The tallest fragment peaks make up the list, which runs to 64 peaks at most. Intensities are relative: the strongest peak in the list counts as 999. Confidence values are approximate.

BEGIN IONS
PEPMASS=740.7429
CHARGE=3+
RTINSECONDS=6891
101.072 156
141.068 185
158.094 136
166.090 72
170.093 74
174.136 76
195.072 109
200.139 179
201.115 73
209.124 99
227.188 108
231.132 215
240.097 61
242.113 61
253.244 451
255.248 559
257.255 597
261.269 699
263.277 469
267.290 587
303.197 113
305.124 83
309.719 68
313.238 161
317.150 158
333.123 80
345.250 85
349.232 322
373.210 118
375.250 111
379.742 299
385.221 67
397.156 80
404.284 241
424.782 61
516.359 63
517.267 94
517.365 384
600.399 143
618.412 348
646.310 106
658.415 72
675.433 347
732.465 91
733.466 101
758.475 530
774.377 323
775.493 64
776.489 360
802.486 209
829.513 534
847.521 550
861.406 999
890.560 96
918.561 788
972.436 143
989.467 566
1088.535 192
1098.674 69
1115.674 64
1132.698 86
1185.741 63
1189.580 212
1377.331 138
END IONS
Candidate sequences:
#1 [TMTpro]-VLTGTAALTVQSQEDNLR (prob. 0.99)
Mods: a TMTpro tag on the N-terminus
Formula: C88[13C]7H163N25[15N]2O33
Precursor error: -0.6 ppm
Stretches of unproven order: D15-R18
Labelled peaks:
  861.406 y7
  918.561 b7
  989.467 y8
  847.521 b6
  829.513 b6-H2O
  758.475 b5-H2O
  517.365 b2
  776.489 b5
  618.412 b3
  675.433 b4
  774.377 y6
  404.284 b1
  1189.580 y10
  1088.535 y9
  101.072 Q immonium
  600.399 b3-H2O
  972.436 y8-NH3
  158.094 y1-NH3
  373.210 int. LTGT
  646.310 y5
  890.560 a7
  517.267 y4
  1132.698 b9
  385.221 y3-NH3

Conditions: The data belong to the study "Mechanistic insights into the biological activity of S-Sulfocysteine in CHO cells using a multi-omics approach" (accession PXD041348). Sample organism: Cricetulus griseus. Sample details: run type: fraction series; strain: CHO-K1 GS; material: cells; extract: tryptic peptides, high pH reversed-phase fraction; fraction: fraction 3. The protein sample was treated with trypsin for digestion. Mass spectrometer used: timsTOF Pro.